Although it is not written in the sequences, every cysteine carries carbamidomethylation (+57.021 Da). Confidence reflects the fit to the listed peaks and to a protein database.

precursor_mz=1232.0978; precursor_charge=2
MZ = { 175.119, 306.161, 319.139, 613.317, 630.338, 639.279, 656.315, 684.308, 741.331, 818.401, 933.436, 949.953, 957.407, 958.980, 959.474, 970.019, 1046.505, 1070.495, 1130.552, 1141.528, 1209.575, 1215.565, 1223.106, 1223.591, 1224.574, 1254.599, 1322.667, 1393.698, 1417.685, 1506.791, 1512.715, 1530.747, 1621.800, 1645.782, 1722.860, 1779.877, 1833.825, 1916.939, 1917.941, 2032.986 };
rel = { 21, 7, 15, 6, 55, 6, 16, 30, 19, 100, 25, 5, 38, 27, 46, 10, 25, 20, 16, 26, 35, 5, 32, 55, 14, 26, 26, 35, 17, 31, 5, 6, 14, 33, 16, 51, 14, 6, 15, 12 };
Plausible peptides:
1. GFNLDHGTDLALYLDGMPLNMR	confident, 99%
PTMs: none
Monoisotopic mass: 2462.1723 Da
Error: +3.6 ppm
Explained intensity: 91%
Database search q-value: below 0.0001
Order not fixed by the main ion series: G1-N3, L4-D5, G16-M17, P18-N20
Labelled peaks: y1 (175.119), y2 (306.161), b3 (319.139), y5-NH3 (613.317), y5 (630.338), a6 (656.315), b6 (684.308), b7 (741.331), y7 (818.401), y8 (933.436), y17-H2O++ (949.953), b9 (957.407), y17++ (958.980), y17++ isotope (959.474), y9 (1046.505), b10 (1070.495), b11 (1141.528), y10 (1209.575), p-H2O++ (1223.106), p-NH3++ (1223.591), b12 (1254.599), y11 (1322.667), y12 (1393.698), b13 (1417.685), y13 (1506.791), b14 (1530.747), y14 (1621.800), b15 (1645.782), y15 (1722.860), y16 (1779.877), b17 (1833.825), y17 (1916.939)

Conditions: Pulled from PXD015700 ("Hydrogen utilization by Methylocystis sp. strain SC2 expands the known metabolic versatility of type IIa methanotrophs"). Sampled organism(s): Methylocystis hydrogenophila. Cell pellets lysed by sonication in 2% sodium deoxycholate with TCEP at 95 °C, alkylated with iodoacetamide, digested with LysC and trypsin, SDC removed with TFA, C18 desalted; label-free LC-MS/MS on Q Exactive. Conditions of this sample: strain: SC2; material: cells. Digest: trypsin. Tandem mass spectra were obtained on Q Exactive.